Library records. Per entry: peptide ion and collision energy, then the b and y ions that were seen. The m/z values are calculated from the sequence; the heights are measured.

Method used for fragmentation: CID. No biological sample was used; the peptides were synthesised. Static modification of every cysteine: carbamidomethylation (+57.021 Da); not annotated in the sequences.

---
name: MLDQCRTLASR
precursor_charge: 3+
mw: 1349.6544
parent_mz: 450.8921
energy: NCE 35
productMz: [245.132, 333.188, 352.214, 360.159, 402.678, 432.229, 488.217, 496.259, 509.744, 545.263, 547.320, 553.772, 610.314]
ab: [10, 6, 2, 2, 2, 12, 2, 18, 3, 4, 2, 100, 78]
assignment: ["b2", "y3", "y6 2+", "b3", "b6 2+", "y7 2+", "b4", "y8 2+", "b8 2+", "b9 2+", "y5", "y9 2+", "y10 2+"]

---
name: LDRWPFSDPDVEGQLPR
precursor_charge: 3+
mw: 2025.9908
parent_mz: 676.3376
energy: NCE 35
productMz: [229.118, 272.172, 285.672, 286.153, 334.679, 350.193, 385.219, 399.727, 408.214, 451.730, 457.241, 505.767, 509.243, 513.314, 557.769, 563.280, 570.336, 571.299, 606.796, 615.283, 664.817, 668.352, 699.378, 729.338, 757.849, 798.447, 815.420, 821.897, 878.420, 899.947, 902.452, 913.474, 926.947, 957.461, 1010.527, 1017.479, 1125.553, 1229.559, 1328.627]
ab: [2, 15, 2, 3, 1, 2, 13, 5, 3, 2, 2, 100, 20, 7, 3, 12, 49, 21, 9, 17, 68, 15, 46, 55, 5, 10, 9, 17, 35, 3, 5, 5, 7, 2, 14, 38, 4, 4, 1]
assignment: ["b2", "y2", "y5 2+", "b4 2+", "b5 2+", "y6 2+", "b3", "y7 2+", "b6 2+", "b7 2+", "y8 2+", "y9 2+", "b8 2+", "y4", "b9 2+", "y10 2+", "y5", "b4", "y11 2+", "b10 2+", "b11 2+", "b5", "y6", "b12 2+", "b13 2+", "y7", "b6", "y14 2+", "b15 2+", "y15 2+", "b7", "y8", "b16 2+", "y16 2+", "y9", "b8", "y10", "b10", "b11"]

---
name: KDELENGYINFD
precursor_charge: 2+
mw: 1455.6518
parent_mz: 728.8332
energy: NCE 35
productMz: [244.129, 281.113, 373.172, 395.156, 486.256, 508.240, 588.780, 615.298, 662.314, 671.304, 786.363, 842.368, 949.426, 971.411, 1062.510, 1084.495, 1176.553]
ab: [1, 17, 2, 15, 7, 14, 9, 23, 100, 6, 5, 14, 31, 7, 60, 2, 34]
assignment: ["b2", "y2", "b3", "y3", "b4", "y4", "b10 2+", "b5", "b11 2+", "y5", "b7", "y7", "b8", "y8", "b9", "y9", "b10"]